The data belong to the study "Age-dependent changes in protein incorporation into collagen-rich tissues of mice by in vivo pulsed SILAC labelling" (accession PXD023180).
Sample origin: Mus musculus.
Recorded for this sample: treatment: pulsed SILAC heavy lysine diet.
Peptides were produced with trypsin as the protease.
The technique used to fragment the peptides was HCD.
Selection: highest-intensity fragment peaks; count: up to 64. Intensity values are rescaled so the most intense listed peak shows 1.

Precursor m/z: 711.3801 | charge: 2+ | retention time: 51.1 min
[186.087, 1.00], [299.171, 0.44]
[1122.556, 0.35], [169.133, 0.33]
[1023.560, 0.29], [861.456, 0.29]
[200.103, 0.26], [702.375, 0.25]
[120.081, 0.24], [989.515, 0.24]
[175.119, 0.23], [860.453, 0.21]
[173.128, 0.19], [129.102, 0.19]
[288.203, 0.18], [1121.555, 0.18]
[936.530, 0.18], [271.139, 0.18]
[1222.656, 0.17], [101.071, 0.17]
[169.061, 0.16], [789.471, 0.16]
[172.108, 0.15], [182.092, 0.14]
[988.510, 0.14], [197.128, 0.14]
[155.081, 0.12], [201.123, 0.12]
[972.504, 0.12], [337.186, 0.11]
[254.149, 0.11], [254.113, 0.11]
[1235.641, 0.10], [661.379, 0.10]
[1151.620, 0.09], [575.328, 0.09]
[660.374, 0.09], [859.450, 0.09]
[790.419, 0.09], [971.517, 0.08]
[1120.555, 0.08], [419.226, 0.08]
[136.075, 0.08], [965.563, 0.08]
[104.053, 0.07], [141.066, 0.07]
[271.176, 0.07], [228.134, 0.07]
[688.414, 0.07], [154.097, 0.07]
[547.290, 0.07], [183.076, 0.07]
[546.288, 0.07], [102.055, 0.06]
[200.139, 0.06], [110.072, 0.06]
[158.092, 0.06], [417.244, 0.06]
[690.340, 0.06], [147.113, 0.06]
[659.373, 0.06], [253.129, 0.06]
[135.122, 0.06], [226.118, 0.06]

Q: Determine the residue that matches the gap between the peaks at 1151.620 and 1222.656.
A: gap=71.036; residue=alanine (A); residue mass=71.037

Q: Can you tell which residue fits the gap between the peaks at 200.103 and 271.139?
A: Observed 71.036, residue mass 71.037, matched to alanine (A).

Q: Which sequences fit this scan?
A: QAAQSFTLRPVGF
P(correct): 0.99

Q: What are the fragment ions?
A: 101.071: a1 | 120.081: imm F | 172.108: a2 | 182.092: b2-H2O | 183.076: b2-NH3 | 200.103: b2 | 253.129: b3-H2O | 254.113: b3-NH3 | 254.149: int PVG | 271.139: b3 | 419.226: y4 | 575.328: y5 | 688.414: y6 | 702.375: precursor-H2O 2+ | 936.530: y8 | 1023.560: y9 | 1151.620: y10 | 1222.656: y11

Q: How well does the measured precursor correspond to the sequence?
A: Referenced to the computed m/z of 711.3804, the error is -0.5 ppm.